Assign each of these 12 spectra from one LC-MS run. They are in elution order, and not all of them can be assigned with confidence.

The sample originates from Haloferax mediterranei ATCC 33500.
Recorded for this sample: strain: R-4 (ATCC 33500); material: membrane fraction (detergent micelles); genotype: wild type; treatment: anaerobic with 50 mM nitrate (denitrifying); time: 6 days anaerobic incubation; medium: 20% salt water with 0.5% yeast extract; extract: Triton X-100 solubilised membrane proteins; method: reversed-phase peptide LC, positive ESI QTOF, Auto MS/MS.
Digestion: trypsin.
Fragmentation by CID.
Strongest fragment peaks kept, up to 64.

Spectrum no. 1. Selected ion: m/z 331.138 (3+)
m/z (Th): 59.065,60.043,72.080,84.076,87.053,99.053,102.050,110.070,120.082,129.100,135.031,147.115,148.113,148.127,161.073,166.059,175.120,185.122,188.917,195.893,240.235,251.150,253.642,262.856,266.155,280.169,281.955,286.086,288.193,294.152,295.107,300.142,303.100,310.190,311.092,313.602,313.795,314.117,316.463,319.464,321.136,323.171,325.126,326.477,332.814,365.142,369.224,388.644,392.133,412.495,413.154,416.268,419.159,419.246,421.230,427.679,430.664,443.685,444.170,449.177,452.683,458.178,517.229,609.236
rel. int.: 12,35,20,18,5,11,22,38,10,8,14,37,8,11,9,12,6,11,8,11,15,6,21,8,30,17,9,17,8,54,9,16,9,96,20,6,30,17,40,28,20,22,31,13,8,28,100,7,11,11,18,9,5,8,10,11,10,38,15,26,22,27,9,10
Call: no peptide assigned

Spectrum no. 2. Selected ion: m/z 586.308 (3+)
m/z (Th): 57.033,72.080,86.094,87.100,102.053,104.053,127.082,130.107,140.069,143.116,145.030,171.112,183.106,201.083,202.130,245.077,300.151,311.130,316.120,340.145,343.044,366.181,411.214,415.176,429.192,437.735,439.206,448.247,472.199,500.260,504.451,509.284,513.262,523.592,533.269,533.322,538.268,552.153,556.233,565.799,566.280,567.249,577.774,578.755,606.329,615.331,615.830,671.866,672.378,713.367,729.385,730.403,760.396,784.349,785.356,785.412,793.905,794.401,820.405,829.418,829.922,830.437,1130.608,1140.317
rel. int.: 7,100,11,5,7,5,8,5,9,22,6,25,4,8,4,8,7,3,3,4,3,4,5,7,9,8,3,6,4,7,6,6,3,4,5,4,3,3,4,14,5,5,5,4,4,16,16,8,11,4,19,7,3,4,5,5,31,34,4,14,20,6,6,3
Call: VAEDIVNAASSTKPQAR [90%]
Molecular formula: C73H125N23O27
Matched intensity: 67%
Source protein: SDR family oxidoreductase (yusZ4, I3R2E7)
Taxon: Haloferax mediterranei
Fragment matches:
mz,ion
72.080,imm. V
86.094,imm. L/I
102.053,imm. E
143.116,a2
171.112,b2
245.077,ED internal
300.151,b3
415.176,b4
429.192,AEDI internal
437.735,y8(2+)
500.260,y10-NH3(2+)
565.799,y11(2+)
606.329,y12-H2O(2+)
615.331,y12(2+)
615.830,y12(2+) 13C
671.866,y13(2+)
729.385,y14(2+)
785.412,y15-NH3(2+)
793.905,y15(2+)
794.401,b8-H2O
820.405,y16-H2O(2+)
829.418,y16(2+)
829.922,y16(2+) 13C
1130.608,y11

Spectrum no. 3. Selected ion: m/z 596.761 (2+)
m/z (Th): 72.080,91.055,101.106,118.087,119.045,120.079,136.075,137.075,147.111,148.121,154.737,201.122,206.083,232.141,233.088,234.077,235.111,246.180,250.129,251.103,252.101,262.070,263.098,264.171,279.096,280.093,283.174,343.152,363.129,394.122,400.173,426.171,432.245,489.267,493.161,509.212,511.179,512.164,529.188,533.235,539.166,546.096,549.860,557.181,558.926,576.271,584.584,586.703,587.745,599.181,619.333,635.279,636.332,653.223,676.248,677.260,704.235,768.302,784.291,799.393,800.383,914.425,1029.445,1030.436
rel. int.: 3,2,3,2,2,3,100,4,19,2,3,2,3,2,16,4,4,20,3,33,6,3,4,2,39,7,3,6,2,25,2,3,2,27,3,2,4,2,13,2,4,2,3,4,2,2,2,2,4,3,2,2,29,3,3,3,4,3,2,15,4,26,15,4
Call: YDDYFGGEVK [99%]
Molecular formula: C55H73N11O19
Matched intensity: 73%
Source protein: ABC transporter substrate-binding protein (dppA, I3R0P6)
Taxon: Haloferax mediterranei
Fragment matches:
mz,ion
72.080,imm. V
101.106,imm. K
120.079,imm. F
136.075,imm. Y
147.111,y1
246.180,y2
251.103,a2
279.096,b2
394.122,b3
432.245,y4
489.267,y5
529.188,a4
539.166,b4-H2O
557.181,b4
587.745,prec-H2O(2+)
636.332,y6
799.393,y7
914.425,y8
1029.445,y9

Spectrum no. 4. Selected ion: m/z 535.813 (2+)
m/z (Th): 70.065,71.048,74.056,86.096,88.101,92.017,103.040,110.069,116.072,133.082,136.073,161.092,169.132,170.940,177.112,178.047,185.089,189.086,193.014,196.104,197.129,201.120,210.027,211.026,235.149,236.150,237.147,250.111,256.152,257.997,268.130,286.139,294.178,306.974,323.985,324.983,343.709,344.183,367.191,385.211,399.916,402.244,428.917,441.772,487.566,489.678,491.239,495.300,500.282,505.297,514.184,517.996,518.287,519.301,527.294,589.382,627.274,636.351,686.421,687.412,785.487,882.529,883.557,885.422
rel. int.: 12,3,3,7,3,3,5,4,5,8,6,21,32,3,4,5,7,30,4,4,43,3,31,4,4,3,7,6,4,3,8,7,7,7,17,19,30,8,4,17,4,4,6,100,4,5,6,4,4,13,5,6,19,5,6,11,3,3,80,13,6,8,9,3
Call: TSPVPVLTTR [90%]
Molecular formula: C47H83N13O15
Matched intensity: 58%
Source protein: Universal stress protein (uspA, I3R4U2)
Taxon: Haloferax mediterranei
Fragment matches:
mz,ion
70.065,imm. P
86.096,imm. L/I
161.092,a2
169.132,PV-CO internal
189.086,b2
197.129,PV internal
268.130,b3-H2O
286.139,b3
294.178,PVP internal
343.709,y6(2+)
367.191,b4-H2O
385.211,b4
441.772,y8(2+)
527.294,prec-NH3(2+)
686.421,y6
785.487,y7
882.529,y8

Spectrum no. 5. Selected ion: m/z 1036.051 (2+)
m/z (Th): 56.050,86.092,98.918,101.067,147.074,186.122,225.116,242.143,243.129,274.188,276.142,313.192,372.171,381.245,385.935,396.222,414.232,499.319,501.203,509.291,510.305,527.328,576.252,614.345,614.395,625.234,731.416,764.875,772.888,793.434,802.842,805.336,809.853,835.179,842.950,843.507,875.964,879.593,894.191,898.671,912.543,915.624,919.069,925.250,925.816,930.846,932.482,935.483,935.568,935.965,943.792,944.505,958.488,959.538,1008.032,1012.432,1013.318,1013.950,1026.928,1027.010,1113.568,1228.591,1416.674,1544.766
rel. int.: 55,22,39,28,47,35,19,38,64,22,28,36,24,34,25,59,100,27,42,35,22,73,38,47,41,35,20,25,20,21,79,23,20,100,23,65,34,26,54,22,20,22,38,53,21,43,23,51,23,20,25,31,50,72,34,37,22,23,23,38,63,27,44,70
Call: AIQTLKDDDIDTQLINVR [90%]
Molecular formula: C88H151N25O32
Matched intensity: 29%
Source protein: Adhesin (znuA, I3R775)
Taxon: Haloferax mediterranei
Fragment matches:
mz,ion
274.188,y2
313.192,b3
396.222,b4-H2O
414.232,b4
499.319,a5
527.328,b5
614.395,y5
772.888,y13(2+)
843.507,y7
935.483,y16-NH3(2+)
1113.568,b10
1228.591,b11
1416.674,y12
1544.766,y13

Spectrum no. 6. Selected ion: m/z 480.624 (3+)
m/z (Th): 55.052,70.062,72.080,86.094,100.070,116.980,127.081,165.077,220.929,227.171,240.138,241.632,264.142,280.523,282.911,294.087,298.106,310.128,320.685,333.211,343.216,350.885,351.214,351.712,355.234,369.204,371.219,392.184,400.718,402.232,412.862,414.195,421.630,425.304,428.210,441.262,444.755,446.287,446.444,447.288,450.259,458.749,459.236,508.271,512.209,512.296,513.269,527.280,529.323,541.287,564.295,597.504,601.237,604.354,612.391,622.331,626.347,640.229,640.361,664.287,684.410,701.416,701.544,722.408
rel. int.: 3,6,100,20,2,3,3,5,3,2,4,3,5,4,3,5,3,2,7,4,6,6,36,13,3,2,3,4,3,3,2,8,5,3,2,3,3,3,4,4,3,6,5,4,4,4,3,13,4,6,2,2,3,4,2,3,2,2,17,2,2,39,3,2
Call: QADVIIVPGTIVSK [80%]
Fragment matches:
mz,ion
72.080,imm. V
86.094,imm. L/I
298.106,b3-NH3
333.211,y3
351.214,y7(2+)
414.195,b4
446.287,y4
527.280,b5
529.323,y5-H2O
604.354,y6
640.361,b6
701.416,y7
722.408,b7-NH3

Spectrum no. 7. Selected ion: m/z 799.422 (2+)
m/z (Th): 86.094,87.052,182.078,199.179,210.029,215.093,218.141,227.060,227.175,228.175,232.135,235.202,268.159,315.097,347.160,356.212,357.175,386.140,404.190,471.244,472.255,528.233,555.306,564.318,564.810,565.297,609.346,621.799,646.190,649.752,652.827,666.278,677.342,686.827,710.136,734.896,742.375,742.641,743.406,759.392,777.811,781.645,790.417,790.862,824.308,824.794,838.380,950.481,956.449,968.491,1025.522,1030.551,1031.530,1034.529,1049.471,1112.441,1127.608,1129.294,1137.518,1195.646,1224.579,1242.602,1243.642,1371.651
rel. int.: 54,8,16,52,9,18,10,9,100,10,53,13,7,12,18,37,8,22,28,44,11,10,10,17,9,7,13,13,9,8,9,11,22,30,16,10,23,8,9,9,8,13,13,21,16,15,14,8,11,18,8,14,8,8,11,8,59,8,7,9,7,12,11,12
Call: LLEDPGTLEILGDGR [99%]
Molecular formula: C69H116N18O25
Matched intensity: 46%
Source protein: NAD-dependent epimerase/dehydratase family protein (galE, I3R3T7)
Taxon: Haloferax mediterranei
Fragment matches:
mz,ion
86.094,imm. L/I
199.179,a2
227.175,b2
356.212,b3
404.190,y4
471.244,b4
555.306,y11-H2O(2+)
677.342,y13-H2O(2+)
742.375,y7-NH3
759.392,y7
790.417,prec-H2O(2+)
950.481,b9-H2O
968.491,b9
1030.551,y10
1127.608,y11
1371.651,y13

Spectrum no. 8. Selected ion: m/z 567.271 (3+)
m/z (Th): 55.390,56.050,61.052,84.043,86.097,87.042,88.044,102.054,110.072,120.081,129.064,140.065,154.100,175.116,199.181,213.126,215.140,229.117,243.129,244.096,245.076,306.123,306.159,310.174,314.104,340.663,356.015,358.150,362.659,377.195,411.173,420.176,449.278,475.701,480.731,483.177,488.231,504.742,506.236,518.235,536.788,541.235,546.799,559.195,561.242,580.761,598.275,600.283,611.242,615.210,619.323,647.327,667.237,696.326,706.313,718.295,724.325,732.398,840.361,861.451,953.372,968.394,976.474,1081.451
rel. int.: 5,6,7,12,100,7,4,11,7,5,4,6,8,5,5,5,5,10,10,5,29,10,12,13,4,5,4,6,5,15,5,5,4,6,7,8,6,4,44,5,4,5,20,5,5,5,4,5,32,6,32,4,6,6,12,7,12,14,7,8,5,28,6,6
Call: HDTEQIDELLEAMR [99%]
Molecular formula: C70H114N20O27S
Matched intensity: 66%
Source protein: Large ribosomal subunit protein uL30 (rpl30P, I3R7N8)
Taxon: Haloferax mediterranei
Fragment matches:
mz,ion
84.043,imm. E-H2O
86.097,imm. L/I
102.054,imm. E
110.072,imm. H
175.116,y1
229.117,ID internal
245.076,DE internal
306.123,b5(2+)
306.159,y2
377.195,y3
411.173,b7-H2O(2+)
420.176,b7(2+)
475.701,b8-H2O(2+)
483.177,b4
488.231,y4-H2O
506.236,y4
541.235,b9(2+)
611.242,b5
619.323,y5
696.326,a6
706.313,b6-H2O
724.325,b6
732.398,y6
861.451,y7
968.394,b8
976.474,y8

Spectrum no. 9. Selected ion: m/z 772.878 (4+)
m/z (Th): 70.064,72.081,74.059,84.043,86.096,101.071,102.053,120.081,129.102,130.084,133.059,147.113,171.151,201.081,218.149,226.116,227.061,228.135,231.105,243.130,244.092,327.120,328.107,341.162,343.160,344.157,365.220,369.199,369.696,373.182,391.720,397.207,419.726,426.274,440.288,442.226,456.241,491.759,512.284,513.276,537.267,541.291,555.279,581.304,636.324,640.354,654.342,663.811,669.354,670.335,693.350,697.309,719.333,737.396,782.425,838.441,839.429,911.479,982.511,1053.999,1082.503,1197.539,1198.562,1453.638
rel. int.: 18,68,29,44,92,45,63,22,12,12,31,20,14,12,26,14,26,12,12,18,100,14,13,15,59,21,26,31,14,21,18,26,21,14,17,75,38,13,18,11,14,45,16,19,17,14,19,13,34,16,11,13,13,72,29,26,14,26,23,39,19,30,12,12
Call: DQVVVQIEAPGLEGTVGAQDDETPQFFAK [99%]
Molecular formula: C136H210N34O48
Matched intensity: 72%
Source protein: PGF-CTERM sorting domain-containing protein (HFX_2459, I3R7D4)
Taxon: Haloferax mediterranei
Fragment matches:
mz,ion
70.064,imm. P
72.081,imm. V
74.059,y1(2+)
84.043,imm. E-H2O
86.096,imm. L/I
101.071,imm. Q
102.053,imm. E
120.081,imm. F
129.102,y1-H2O
130.084,y1-NH3
147.113,y1
218.149,y2
226.116,PQ internal
228.135,QV internal
244.092,b2
343.160,b3
365.220,y3
369.199,y6(2+)
373.182,PQF internal
397.207,PGLE internal
419.726,y7(2+)
440.288,VVQI internal
442.226,b4
512.284,y4
541.291,b5
555.279,PGLEGT internal
640.354,y5
669.354,b6
737.396,y6
838.441,y7
911.479,b8
982.511,b9
1053.999,y20(2+)
1082.503,y9
1197.539,y10
1453.638,y13

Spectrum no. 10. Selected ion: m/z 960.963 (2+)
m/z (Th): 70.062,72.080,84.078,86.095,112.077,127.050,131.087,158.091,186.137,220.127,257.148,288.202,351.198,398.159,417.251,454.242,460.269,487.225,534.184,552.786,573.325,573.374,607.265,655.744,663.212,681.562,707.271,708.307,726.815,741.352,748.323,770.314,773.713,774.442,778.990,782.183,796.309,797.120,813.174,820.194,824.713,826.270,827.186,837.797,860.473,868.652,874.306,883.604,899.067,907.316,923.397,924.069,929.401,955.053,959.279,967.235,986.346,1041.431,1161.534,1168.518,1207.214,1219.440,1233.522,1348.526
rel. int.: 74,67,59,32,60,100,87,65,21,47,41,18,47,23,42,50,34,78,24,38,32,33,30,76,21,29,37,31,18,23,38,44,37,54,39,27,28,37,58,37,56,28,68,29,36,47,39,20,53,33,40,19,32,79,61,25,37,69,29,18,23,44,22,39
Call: no confident match

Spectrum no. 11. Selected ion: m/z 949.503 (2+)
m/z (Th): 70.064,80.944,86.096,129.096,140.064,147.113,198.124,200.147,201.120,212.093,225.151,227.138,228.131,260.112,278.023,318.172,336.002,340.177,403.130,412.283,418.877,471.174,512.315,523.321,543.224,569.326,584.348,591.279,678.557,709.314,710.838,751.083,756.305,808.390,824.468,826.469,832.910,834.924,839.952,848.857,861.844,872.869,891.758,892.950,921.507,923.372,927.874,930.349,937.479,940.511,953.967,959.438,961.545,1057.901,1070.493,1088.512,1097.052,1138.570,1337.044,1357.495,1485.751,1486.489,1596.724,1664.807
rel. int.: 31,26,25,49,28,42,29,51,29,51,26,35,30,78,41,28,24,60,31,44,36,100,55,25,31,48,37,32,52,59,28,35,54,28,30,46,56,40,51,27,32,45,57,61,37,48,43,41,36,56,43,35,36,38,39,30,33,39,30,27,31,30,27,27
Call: no peptide assigned

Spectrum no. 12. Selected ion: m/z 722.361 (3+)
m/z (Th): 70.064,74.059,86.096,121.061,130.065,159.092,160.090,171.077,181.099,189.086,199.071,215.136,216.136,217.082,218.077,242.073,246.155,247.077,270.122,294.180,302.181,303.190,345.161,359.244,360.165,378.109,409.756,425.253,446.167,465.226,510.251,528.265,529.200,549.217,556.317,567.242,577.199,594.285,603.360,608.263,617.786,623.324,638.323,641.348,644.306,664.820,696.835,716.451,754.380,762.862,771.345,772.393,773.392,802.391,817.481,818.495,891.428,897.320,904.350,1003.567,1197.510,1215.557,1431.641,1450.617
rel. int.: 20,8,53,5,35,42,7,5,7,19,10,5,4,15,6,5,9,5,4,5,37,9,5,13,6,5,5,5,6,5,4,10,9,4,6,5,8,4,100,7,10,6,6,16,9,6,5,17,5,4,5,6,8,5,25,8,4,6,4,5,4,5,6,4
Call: SEPTLLMMDSGWTIPFIAR [99%]
Molecular formula: C98H153N23O28S2
Matched intensity: 63%
Source protein: Extracellular solute-binding protein (rbsB-2, I3R826)
Taxon: Haloferax mediterranei
Fragment matches:
mz,ion
70.064,imm. P
74.059,imm. T
86.096,imm. L/I
159.092,imm. W
189.086,a2
199.071,b2-H2O
217.082,b2
246.155,y2
302.181,y5(2+)
359.244,y3
446.167,DSGW internal
510.251,b5-H2O
528.265,b5
556.317,PTLLM internal
603.360,y5
623.324,y11-NH3(2+)
641.348,b6
716.451,y6
754.380,b7-H2O
762.862,y13(2+)
772.393,b7
817.481,y7
1003.567,y8
1431.641,b13-H2O